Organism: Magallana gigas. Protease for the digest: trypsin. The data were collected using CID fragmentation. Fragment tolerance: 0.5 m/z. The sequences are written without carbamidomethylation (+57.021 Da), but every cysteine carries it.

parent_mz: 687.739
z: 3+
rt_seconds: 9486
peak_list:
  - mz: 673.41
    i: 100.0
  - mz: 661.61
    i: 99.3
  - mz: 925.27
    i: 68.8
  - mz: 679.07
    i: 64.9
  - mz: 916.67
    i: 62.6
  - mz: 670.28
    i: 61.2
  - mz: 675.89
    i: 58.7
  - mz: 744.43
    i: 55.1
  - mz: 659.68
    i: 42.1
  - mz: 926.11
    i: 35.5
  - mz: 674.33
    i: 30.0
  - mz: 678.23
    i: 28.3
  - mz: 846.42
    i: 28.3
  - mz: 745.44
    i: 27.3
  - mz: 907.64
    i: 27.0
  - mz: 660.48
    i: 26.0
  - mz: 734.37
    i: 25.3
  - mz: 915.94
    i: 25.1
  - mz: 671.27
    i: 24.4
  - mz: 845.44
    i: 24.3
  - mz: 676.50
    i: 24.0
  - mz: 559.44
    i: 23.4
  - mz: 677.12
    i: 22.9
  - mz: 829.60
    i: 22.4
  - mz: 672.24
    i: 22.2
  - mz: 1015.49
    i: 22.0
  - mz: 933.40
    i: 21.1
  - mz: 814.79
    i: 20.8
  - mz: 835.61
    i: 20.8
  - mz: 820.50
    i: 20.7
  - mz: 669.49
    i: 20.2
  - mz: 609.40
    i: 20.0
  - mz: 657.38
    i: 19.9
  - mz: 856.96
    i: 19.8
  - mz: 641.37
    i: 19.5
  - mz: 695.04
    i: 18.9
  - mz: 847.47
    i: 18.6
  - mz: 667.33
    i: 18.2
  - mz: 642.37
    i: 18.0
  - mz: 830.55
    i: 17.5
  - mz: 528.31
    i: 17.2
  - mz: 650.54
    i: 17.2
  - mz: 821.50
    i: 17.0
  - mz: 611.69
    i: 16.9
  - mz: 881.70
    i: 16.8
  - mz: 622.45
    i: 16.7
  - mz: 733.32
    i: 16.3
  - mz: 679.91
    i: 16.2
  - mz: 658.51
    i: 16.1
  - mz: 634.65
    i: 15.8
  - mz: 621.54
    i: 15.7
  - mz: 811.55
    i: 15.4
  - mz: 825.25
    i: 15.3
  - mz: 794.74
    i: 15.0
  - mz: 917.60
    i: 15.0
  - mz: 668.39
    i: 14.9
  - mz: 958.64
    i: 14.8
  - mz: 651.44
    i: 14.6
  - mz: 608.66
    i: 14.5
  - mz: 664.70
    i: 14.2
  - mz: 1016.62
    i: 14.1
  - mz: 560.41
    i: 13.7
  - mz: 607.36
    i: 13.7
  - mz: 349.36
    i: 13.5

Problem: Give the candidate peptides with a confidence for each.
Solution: VISPIFYIIGLTANPITTK (0.99)

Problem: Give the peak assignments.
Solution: 349.36 y3 +TTK, 559.44 y5 +PI, 673.41 y6 +N, 744.43 y7 +A, 845.44 y8 +T, 958.64 y9 +L, 1015.49 y10 +G, 621.54 y12(2+) +II, 881.70 y16(2+), 925.27 y17(2+) +S, 657.38 b6, 820.50 b7 +Y, 659.68 b12(2+), 695.04 b13(2+) +A, 856.96 b16(2+) +NPI, 907.64 b17(2+) +T, 674.33 y6 M+1, 745.44 y7 M+1, 1016.62 y10 M+1

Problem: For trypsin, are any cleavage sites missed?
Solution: None.

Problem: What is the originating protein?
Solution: G-protein coupled receptors family 1 profile domain-containing protein (CGI_10011804, K1P4L2), residues 80 to 98; the same sequence is also encoded elsewhere (other genes: 3).

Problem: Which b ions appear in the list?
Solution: b6, b7, b12, b13, b16 and b17.